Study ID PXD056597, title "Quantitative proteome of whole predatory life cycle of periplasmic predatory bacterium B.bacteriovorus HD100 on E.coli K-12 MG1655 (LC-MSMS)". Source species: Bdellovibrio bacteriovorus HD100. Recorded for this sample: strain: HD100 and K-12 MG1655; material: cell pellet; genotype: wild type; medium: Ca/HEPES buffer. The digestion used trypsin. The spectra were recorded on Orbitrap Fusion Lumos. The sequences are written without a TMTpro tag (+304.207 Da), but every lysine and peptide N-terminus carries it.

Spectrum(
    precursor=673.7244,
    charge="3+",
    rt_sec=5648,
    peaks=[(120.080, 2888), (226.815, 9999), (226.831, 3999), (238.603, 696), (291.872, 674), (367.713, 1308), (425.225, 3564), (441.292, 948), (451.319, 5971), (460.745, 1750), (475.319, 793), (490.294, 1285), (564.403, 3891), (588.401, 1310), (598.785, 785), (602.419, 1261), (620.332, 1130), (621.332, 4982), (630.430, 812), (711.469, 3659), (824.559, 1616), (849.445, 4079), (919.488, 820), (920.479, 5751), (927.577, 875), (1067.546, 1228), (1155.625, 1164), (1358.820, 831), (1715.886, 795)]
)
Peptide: GQMLDAFQLFLK
Confidence: very high
Alternative assignments: none close
Modifications: only the fixed ones
Elemental formula: C82[13C]14H153N17[15N]4O23S
Calculated monoisotopic mass: 2018.1520 Da
Bond coverage: 9 of 11
Protein's organism: Bdellovibrio bacteriovorus
Measured neutral mass: 2018.151 Da
Order not fixed by the main ion series: G1-Q2, L4-D5
Assignments: y1 (451.319) | b6 (920.479) | b3 (621.332) | b5 (849.445) | y2 (564.403) | y3 (711.469) | imm(F) (120.080) | y4 (824.559) | b2 (490.294) | b7 (1067.546)